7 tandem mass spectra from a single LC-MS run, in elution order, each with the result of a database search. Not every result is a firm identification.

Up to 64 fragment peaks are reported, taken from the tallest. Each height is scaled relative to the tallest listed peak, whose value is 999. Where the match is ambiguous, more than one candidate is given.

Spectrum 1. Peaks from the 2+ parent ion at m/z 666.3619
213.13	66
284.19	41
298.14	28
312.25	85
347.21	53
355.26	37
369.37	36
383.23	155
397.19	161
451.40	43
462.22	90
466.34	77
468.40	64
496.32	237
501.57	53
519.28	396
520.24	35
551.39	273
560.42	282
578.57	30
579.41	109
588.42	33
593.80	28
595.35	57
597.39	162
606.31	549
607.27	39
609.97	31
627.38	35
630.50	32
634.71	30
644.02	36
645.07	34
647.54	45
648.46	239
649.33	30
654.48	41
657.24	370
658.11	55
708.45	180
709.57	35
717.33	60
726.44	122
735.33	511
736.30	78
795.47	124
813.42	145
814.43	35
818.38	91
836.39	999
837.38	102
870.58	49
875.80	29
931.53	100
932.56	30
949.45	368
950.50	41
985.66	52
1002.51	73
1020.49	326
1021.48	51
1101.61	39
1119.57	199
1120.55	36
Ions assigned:
b2 213.13
a3 284.19
b3 312.25
y3 347.21
a4 355.26
b4 383.23
y4 462.22
a5 468.40
b5 496.32
y5 519.28
y5+i 520.24
y11-H2O²⁺ 551.39
y11²⁺ 560.42
b6-H2O 579.41
b6 597.39
y6 606.31
y6+i 607.27
y12²⁺ 609.97
precursor-H2O²⁺ 657.24
b7-H2O 708.45
b7-H2O+i 709.57
y7-H2O 717.33
b7 726.44
y7 735.33
y7+i 736.30
b8-H2O 795.47
b8 813.42
b8+i 814.43
y8-H2O 818.38
y8 836.39
y8+i 837.38
b9 870.58
y9-H2O 931.53
y9-H2O+i 932.56
y9 949.45
y9+i 950.50
b10 985.66
y10-H2O 1002.51
y10 1020.49
y10+i 1021.48
y11-H2O 1101.61
y11 1119.57
y11+i 1120.55
Candidates, best first:
1) LVVALTESGN[Deamidated]TAR | confident, 99%
Matched intensity: 86%
Order not fixed by the main ion series: T11-R13

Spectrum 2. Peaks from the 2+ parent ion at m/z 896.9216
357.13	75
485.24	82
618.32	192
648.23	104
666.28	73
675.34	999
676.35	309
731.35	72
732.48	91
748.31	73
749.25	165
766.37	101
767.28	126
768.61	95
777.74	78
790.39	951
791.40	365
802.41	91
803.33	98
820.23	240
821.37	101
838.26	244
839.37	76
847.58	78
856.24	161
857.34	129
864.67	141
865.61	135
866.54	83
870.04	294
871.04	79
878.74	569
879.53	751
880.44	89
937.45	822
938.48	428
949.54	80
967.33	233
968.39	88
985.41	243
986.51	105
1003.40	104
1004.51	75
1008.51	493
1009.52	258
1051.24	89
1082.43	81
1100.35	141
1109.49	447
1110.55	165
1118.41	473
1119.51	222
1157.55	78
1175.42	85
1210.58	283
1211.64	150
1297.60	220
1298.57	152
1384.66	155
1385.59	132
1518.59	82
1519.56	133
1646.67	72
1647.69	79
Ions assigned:
y3-NH3 357.13
y5 618.32
b7-H2O 666.28
y6 675.34
y6+i 676.35
b8-H2O 767.28
y15-H2O²⁺ 777.74
y7 790.39
y7+i 791.40
b9-H2O 838.26
b9-H2O+i 839.37
b9 856.24
y8 937.45
y8+i 938.48
b10-H2O 985.41
b10-H2O+i 986.51
b10 1003.40
b10+i 1004.51
y9 1008.51
y9+i 1009.52
b11-H2O 1100.35
y10 1109.49
y10+i 1110.55
b11 1118.41
b11+i 1119.51
b12-H2O 1157.55
b12 1175.42
y11 1210.58
y11+i 1211.64
y12 1297.60
y12+i 1298.57
y13 1384.66
y13+i 1385.59
b15 1518.59
b16 1646.67
b16+i 1647.69
Candidates, best first:
1) YGTSSSTTAFN[Deamidated]GPFVQK | confident, 99%
Matched intensity: 68%
Order not fixed by the main ion series: Y1-S4, P13-V15

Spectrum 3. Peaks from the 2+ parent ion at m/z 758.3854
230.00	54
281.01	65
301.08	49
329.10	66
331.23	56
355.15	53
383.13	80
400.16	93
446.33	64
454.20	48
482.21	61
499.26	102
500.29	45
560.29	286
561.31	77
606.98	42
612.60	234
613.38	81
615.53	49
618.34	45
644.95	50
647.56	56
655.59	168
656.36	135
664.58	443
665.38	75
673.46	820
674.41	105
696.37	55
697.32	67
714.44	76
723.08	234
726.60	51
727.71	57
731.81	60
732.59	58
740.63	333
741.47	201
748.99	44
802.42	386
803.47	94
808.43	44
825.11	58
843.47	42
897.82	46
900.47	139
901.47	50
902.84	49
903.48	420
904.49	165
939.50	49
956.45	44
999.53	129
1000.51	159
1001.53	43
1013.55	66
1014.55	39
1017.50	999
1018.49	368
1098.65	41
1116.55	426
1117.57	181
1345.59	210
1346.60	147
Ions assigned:
y3 331.23
b4-NH3 383.13
b4 400.16
y4 446.33
b5-NH3 482.21
b5 499.26
b5+i 500.29
y5 560.29
y5+i 561.31
y6 or y12²⁺ 673.46
b7-H2O 696.37
b7-NH3 697.32
y13²⁺ 723.08
y7 802.42
y7+i 803.47
b8 843.47
y8 903.48
y8+i 904.49
b9-NH3 939.50
b9 956.45
y9-H2O 999.53
y9-NH3 1000.51
y9-NH3+i 1001.53
y9 1017.50
y9+i 1018.49
y10-H2O 1098.65
y10 1116.55
y10+i 1117.57
y12 1345.59
y12+i 1346.60
Candidates, best first:
1) AVN[Deamidated]NVNTEINDALK | leaning, 65%
2) AVNN[Deamidated]VNTEINDALK | doubtful, 30%

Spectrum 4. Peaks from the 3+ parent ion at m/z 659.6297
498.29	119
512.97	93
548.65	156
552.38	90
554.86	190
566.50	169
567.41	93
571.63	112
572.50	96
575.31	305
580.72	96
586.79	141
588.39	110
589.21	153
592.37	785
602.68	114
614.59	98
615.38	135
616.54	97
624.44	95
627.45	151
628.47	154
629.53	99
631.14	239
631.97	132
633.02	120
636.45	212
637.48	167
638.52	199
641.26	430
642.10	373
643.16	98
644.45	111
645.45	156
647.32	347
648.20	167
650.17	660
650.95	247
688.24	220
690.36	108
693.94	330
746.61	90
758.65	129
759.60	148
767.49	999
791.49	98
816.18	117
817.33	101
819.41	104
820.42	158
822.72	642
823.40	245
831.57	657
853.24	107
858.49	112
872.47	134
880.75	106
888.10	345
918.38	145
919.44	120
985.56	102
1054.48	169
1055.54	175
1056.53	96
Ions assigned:
y9²⁺ 498.29
y5 575.31
y15³⁺ 592.37
y11²⁺ or b11-H2O²⁺ 636.45
b11²⁺ 645.45
y6 or b6-H2O 688.24
y12²⁺ 693.94
y13²⁺ 767.49
y14²⁺ 831.57
y8 858.49
y15²⁺ 888.10
Candidates, best first:
1) SDIQM[Oxidation]DEFHGLINN[Deamidated]GNR | leaning, 80%
2) SDIQM[Oxidation]DEFHGLIN[Deamidated]NGNR | doubtful, 10%
3) SDIQM[Oxidation]DEFHGLINNGN[Deamidated]R | doubtful, 5%

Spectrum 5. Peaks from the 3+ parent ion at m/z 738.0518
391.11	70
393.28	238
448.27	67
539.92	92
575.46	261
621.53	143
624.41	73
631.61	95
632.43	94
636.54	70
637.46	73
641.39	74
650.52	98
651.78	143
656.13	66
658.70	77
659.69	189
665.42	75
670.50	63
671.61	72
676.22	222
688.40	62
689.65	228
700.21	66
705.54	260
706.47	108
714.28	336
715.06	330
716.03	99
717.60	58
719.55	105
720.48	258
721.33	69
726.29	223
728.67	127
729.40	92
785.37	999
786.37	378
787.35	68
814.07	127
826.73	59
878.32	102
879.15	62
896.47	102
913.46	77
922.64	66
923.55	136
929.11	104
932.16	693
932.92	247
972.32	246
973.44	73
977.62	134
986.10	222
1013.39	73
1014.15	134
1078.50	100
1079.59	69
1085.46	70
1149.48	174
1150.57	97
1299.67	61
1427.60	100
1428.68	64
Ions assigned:
y9²⁺ 393.28
y10-H2O²⁺ 448.27
b11-H2O²⁺ 641.39
b11²⁺ 650.52
y8 688.40
b12²⁺ 714.28
y9 785.37
y9+i 786.37
b16²⁺ 878.32
y10-NH3 896.47
y10 913.46
y18²⁺ 932.16
y19²⁺ 1013.39
b11 1299.67
b12 1427.60
b12+i 1428.68
Candidates, best first:
1) VSYPIFHIN[Deamidated]NIQPGSSAPAAK | tentative, 45%
2) VSYPIFHINN[Deamidated]IQPGSSAPAAK | tentative, 40%

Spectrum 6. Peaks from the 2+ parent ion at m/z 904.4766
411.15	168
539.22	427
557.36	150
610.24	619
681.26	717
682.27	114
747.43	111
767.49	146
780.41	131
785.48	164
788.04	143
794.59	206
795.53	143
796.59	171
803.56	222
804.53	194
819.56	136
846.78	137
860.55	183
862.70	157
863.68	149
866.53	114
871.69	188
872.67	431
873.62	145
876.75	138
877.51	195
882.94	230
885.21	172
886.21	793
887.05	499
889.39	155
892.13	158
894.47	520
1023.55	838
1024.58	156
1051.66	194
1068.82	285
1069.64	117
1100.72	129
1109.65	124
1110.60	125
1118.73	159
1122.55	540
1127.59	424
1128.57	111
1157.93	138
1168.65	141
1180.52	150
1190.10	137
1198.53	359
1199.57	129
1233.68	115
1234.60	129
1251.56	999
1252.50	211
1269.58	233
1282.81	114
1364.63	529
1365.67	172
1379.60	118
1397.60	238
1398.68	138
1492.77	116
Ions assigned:
y3 411.15
y5 539.22
b5 557.36
y6 610.24
y7 681.26
y7+i 682.27
y8 780.41
b7 785.48
y15²⁺ 803.56
y9 894.47
y10 1023.55
y10+i 1024.58
b10-NH3 1110.60
y11 1122.55
b10 1127.59
b10+i 1128.57
b11-H2O 1180.52
b11 1198.53
b11+i 1199.57
y12 1251.56
y12+i 1252.50
b12 1269.58
y13 1364.63
y13+i 1365.67
b14-H2O 1379.60
b14 1397.60
b14+i 1398.68
y14 1492.77
Candidates, best first:
1) TTLQIQ[Deamidated]VENVAAGATYK | confident, 99%
Matched intensity: 56%
Order not fixed by the main ion series: G13-A14, T15-K17

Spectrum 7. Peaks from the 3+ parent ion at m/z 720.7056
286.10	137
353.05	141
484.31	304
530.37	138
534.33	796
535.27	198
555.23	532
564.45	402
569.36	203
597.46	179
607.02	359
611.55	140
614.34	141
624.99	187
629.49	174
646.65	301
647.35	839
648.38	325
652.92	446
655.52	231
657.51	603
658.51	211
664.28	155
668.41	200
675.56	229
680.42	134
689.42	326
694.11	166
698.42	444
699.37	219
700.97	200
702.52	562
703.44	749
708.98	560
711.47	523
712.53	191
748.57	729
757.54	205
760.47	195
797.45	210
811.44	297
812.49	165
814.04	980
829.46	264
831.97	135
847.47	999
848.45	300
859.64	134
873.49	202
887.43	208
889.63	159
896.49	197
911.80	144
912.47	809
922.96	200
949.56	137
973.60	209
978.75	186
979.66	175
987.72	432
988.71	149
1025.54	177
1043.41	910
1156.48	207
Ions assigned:
y5 534.33
y5+i 535.27
b6 569.36
y12²⁺ 624.99
y6 647.35
y6+i 648.38
b13²⁺ 657.51
y13²⁺ 675.56
b7-H2O 680.42
b7 698.42
b7+i 699.37
b14²⁺ 700.97
b15-H2O²⁺ 748.57
b15²⁺ 757.54
y7 760.47
b8 811.44
b8+i 812.49
b16²⁺ 814.04
y8-H2O 829.46
y16²⁺ 831.97
y8 847.47
y8+i 848.45
y17²⁺ 889.63
b9 912.47
y19²⁺ 987.72
Candidates, best first:
1) VSPVDAELTTSNVSLLN[Deamidated]SQGK | leaning, 65%
2) VSPVDAELTTSNVSLLNSQ[Deamidated]GK | doubtful, 30%

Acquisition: Protease for the digest: trypsin. The peptide ions were fragmented by CID; the mass spectrometer was LTQ Orbitrap Velos. Fragment tolerance: 0.5 m/z.